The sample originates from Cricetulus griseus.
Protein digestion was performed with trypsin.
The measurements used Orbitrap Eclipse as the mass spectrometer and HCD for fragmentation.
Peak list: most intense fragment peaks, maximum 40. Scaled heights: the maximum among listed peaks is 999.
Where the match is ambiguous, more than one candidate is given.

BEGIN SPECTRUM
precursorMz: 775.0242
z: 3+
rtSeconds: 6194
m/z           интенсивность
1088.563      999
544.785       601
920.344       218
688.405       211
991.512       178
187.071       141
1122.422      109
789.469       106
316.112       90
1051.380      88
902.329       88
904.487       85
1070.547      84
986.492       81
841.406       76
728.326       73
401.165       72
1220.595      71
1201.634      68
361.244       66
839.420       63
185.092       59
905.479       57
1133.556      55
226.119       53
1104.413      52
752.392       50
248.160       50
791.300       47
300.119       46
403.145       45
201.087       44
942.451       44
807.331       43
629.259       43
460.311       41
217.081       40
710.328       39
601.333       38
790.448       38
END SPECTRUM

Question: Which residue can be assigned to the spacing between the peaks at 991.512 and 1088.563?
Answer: Measured gap 97.051 versus residue mass 97.053: a match to proline (P).

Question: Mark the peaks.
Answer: 248.160 is y2; 361.244 is y3; 460.311 is y4; 688.405 is y6; 904.487 is y8; 991.512 is y9; 1088.563 is y10; 544.785 is y10^2; 1201.634 is y11; 601.333 is y11^2; 187.071 is b2; 316.112 is b3; 403.145 is b4; 791.300 is b8; 920.344 is b9; 1051.380 is b10; 1122.422 is b11; 1070.547 is y10-H2O; 902.329 is b9-H2O; 1104.413 is b11-H2O; 185.092 is internal-PS; 201.087 is internal-AE; 217.081 is internal-ES; 300.119 is internal-PSD; 401.165 is internal-PSDT; 629.259 is internal-PSDTPM

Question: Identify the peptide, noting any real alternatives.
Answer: DAESSTAEEMALPSDTPMVLTK, confident, 99%
Probably co-isolated: NSQSFFSGLFGGSSK, charge 2, m/z 775.36; its peaks: 752.392 is y8; 839.420 is y9; 986.492 is y10; 1133.556 is y11; 1220.595 is y12